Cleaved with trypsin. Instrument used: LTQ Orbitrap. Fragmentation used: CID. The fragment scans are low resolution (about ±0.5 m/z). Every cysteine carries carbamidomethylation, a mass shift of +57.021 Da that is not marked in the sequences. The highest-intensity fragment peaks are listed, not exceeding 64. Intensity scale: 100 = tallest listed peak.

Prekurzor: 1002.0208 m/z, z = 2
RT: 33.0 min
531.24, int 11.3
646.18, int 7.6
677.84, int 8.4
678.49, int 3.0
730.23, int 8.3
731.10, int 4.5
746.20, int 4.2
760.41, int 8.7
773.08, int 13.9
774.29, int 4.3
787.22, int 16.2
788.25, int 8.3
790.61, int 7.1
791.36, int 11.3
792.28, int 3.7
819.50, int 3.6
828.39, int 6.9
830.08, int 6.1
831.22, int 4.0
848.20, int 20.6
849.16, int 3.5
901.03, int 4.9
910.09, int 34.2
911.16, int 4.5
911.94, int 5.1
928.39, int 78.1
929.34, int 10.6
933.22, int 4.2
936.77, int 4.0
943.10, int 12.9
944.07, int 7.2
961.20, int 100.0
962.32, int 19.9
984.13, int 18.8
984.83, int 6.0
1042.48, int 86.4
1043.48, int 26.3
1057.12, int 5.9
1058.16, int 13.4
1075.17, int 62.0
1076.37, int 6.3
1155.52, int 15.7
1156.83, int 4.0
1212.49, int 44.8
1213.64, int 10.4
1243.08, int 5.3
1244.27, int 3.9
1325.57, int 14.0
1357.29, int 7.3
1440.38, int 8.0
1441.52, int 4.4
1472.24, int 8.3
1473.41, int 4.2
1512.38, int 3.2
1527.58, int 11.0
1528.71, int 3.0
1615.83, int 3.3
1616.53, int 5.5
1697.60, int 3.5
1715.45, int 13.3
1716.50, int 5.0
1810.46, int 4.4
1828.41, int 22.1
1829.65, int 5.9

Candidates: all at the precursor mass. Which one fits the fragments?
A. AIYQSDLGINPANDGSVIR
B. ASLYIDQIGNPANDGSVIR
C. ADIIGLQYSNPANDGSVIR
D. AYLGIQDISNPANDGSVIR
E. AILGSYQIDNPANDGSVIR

It is A, AIYQSDLGINPANDGSVIR. Tally of matched b and y ions: 22 for A, 14 for B, 12 for C, 14 for D and 13 for E.

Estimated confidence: 99%
Annotation: 961.20 b9+ | 1042.48 y10+ | 928.39 y9+ | 1075.17 b10+ | 1212.49 y12+ | 910.09 y17++ | 1043.48 y10+ 13C | 848.20 b8+ | 962.32 b9+ 13C | 1155.52 y11+ | 1325.57 y13+ | 773.08 b7-H2O+ | 1715.45 b17+ | 531.24 y5+ | 791.36 b7+ | 1527.58 y15+ | 929.34 y9+ 13C | 1213.64 y12+ 13C | 760.41 y7+ | 646.18 y6+ | 828.39 y16++ | 830.08 b8-H2O+ | 1616.53 b16+ | 1716.50 b17+ 13C | 792.28 b7+ 13C | 1697.60 b17-H2O+ | 849.16 b8+ 13C | 1528.71 y15+ 13C